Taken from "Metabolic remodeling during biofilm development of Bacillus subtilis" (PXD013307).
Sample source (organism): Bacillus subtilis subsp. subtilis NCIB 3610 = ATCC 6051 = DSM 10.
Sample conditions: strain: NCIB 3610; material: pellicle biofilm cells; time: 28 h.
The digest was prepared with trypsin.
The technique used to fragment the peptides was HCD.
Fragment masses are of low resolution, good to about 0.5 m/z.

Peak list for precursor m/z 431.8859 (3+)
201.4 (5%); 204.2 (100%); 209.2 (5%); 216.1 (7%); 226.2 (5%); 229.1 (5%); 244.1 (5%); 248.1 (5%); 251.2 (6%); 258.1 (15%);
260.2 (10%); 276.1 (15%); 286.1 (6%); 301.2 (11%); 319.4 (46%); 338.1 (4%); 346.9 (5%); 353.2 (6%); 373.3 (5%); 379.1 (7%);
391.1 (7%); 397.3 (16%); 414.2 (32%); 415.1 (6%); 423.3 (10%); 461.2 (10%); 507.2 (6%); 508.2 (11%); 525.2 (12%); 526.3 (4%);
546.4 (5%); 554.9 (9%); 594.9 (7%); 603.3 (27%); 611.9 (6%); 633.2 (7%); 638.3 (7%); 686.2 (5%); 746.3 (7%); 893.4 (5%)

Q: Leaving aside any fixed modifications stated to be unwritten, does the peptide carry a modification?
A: No, none.

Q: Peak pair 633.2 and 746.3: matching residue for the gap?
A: The difference is 113.1, which corresponds to leucine or isoleucine (L/I), residue mass 113.1.

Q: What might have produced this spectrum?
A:
1) ANTNFLNKDEK, 99%

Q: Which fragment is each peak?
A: 603.3 = y10-NH3(2+) or y10-H2O(2+), 276.1 = y2, 258.1 = y2-H2O, 260.2 = y4(2+), 554.9 = y9(2+), 633.2 = y5, 379.1 = b7-H2O(2+), 746.3 = y6, 391.1 = y3, 611.9 = y10(2+), 893.4 = y7

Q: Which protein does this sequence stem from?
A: Adenosine 5'-phosphosulfate reductase 1 (cysH, P94498), residues 152 to 162.

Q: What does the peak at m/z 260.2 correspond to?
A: The peak at m/z 260.2 is assigned to y4(2+), which represents the last 4 residues (KDEK), charge 2+.

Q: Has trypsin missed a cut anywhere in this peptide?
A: Uncut after K8; total 1.